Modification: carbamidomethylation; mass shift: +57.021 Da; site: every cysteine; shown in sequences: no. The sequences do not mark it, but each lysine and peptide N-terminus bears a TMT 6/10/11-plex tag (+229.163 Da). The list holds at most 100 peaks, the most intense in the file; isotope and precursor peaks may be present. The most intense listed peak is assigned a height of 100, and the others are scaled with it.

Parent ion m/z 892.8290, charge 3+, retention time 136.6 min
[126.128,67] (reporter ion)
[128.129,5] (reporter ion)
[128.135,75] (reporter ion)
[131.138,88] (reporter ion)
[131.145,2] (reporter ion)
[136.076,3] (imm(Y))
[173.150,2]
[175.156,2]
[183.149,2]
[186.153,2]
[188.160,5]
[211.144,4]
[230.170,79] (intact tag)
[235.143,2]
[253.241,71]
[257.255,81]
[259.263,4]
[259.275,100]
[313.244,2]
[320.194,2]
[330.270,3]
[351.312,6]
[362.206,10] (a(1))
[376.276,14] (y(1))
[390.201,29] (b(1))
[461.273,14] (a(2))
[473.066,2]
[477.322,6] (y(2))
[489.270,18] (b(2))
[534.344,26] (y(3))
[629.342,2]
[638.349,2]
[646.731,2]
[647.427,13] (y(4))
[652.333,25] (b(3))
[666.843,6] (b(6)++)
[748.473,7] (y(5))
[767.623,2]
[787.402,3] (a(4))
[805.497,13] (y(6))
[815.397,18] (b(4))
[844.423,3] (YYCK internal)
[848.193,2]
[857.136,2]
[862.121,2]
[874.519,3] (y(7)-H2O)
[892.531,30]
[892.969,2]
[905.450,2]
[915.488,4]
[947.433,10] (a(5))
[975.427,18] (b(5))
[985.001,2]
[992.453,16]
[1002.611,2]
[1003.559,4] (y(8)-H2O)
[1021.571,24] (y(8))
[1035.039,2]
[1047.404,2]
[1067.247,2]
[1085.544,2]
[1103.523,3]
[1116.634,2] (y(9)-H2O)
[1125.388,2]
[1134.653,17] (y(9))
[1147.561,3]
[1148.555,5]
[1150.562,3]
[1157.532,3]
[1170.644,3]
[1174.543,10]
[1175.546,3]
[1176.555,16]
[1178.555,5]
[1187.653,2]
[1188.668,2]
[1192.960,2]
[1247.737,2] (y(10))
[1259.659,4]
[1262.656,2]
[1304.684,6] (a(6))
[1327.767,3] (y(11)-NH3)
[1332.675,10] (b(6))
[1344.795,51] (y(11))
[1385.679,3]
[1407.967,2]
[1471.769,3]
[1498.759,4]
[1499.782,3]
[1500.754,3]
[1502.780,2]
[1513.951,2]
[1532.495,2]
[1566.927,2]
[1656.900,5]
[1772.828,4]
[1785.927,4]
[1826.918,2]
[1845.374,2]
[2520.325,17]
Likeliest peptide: CVYYCKPLLESGTLGTK [firm]
PTMs: only the fixed ones; Chemical formula: C112[13C]12H201N24[15N]3O33S2; Precursor error: +0.6 ppm; Backbone bonds with an ion: 15 of 16; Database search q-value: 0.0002; Species: Mytilus galloprovincialis; Neutral mass: 2675.465 Da

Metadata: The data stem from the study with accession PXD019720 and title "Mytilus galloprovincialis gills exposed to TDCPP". The sample was obtained from Mytilus galloprovincialis. The sample: run type: fraction series; material: gills; mixed conditions: control, solvent control (acetone) and TDCPP 10 µg/L at 7 and 28 days; extract: high pH reversed-phase peptide fraction; fraction: fraction 7. Proteolytic enzyme: trypsin. These spectra were measured on LTQ Orbitrap Elite.